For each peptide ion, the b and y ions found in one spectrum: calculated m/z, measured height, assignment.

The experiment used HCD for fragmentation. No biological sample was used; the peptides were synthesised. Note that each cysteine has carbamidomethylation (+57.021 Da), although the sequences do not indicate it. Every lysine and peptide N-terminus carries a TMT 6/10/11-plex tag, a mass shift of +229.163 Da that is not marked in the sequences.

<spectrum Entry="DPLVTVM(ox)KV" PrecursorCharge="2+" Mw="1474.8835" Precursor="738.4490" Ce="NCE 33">
<mz>345.197 442.250 475.344 555.334 566.354 622.380 654.402 679.910 721.448 755.450 822.496 854.518 921.564 1001.554 1131.701</mz>
<intensity>999 40 80 150 50 60 230 110 50 90 130 60 50 10 210</intensity>
<label>"b1" "b2" "y2" "b3" "y8²⁺" "y3" "b4" "b8²⁺" "y4" "b5" "y5" "b6" "y6" "b7" "y8"</label>
</spectrum>

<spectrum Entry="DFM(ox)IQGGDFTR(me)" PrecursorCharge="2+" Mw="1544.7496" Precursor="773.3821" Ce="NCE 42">
<mz>189.135 290.182 345.197 437.251 492.266 552.278 609.299 639.301 666.321 752.385 794.379 907.463 1109.513</mz>
<intensity>679 60 999 719 470 20 30 150 140 30 100 120 20</intensity>
<label>"y1" "y2" "b1" "y3" "b2" "y4" "y5" "b3" "y6" "b4" "y7" "y8" "b8"</label>
</spectrum>

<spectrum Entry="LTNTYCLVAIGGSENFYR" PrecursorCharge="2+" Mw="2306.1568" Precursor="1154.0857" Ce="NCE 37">
<mz>175.119 338.182 343.254 444.302 558.345 599.294 659.393 728.336 815.368 822.456 872.390 929.411 982.487 1042.495 1095.571 1113.532 1194.639 1212.601 1265.676 1325.685 1378.760 1485.715</mz>
<intensity>999 130 989 400 440 599 420 130 120 440 150 769 659 280 549 589 460 290 410 240 90 220</intensity>
<label>"y1" "y2" "b1" "b2" "b3" "y4" "b4" "y5" "y6" "b5" "y7" "y8" "b6" "y9" "b7" "y10" "b8" "y11" "b9" "y12" "b10" "y13"</label>
</spectrum>